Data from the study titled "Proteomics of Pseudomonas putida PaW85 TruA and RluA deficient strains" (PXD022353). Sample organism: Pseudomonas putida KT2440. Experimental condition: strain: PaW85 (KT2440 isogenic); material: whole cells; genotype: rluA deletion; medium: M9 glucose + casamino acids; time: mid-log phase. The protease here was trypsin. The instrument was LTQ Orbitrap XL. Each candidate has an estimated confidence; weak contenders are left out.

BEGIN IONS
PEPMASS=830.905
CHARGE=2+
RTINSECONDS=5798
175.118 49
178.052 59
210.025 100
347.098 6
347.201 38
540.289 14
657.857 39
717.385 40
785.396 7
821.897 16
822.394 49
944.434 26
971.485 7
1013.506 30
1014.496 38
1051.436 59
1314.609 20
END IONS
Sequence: GC[+57.0215]ELNVRDQIEATR
Assignment confidence: 90%
Molecular formula: C66H113N23O25S
Theoretical neutral mass: 1659.7999 Da
Bond coverage: 4 of 13
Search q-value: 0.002
From protein: Enoyl-[acyl-carrier-protein] reductase [NADH] (fabV, Q88E33)
Location: 20-33
Residues the ladder does not order: G1-E3, L4-D8, Q9-E11, A12-T13
Explained peaks:
y1	175.12
b3	347.10
y3	347.20
y11++	657.86
y6	717.39
precursor-H2O++	821.90
precursor-NH3++	822.39
b8	944.43
y8-NH3	971.49
b11	1314.61